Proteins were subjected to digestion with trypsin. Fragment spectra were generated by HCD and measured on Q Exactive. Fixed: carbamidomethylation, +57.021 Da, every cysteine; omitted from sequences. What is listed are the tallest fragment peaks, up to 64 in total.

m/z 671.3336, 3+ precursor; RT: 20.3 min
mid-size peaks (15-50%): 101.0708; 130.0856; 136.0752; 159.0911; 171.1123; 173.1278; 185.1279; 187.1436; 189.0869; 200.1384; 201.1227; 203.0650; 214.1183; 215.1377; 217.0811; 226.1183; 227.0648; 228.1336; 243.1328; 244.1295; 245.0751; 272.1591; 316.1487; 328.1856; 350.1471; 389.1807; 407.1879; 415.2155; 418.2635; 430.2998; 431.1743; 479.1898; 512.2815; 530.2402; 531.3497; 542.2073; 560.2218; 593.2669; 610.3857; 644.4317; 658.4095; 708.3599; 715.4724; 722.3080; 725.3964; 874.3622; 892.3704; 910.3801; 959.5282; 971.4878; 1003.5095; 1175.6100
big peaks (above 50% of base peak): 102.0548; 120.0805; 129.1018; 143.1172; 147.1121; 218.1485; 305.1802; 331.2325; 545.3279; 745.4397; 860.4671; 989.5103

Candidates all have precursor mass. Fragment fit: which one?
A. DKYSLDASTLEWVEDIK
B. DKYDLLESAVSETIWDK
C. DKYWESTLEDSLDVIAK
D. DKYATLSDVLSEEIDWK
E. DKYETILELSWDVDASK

Answer: C (DKYWESTLEDSLDVIAK). The matched b and y ions number 3 for A, 3 for B, 14 for C, 3 for D and 4 for E.

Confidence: near certain
Assigned peaks:
860.4671 → y8
129.1018 → y1-H2O
218.1485 → y2
102.0548 → imm(E)
989.5103 → y9
545.3279 → y5
331.2325 → y3
745.4397 → y7
147.1121 → y1
136.0752 → imm(Y)
658.4095 → y6
892.3704 → b7-H2O
215.1377 → internal TL
130.0856 → y1-NH3
722.3080 → b5
430.2998 → y4
187.1436 → internal TL-CO
910.3801 → b7
593.2669 → b4
200.1384 → y2-H2O
159.0911 → imm(W)
245.0751 → internal ED
243.1328 → internal LE
431.1743 → internal DSLD
226.1183 → b2-H2O
316.1487 → internal DSL
350.1471 → internal YW
201.1227 → y2-NH3
328.1856 → internal LDV
227.0648 → internal ED-H2O
415.2155 → internal SLDV
389.1807 → b3-H2O
217.0811 → internal ES
203.0650 → internal DS
479.1898 → internal YWE
407.1879 → b3
244.1295 → b2
189.0869 → internal ST
185.1279 → internal IA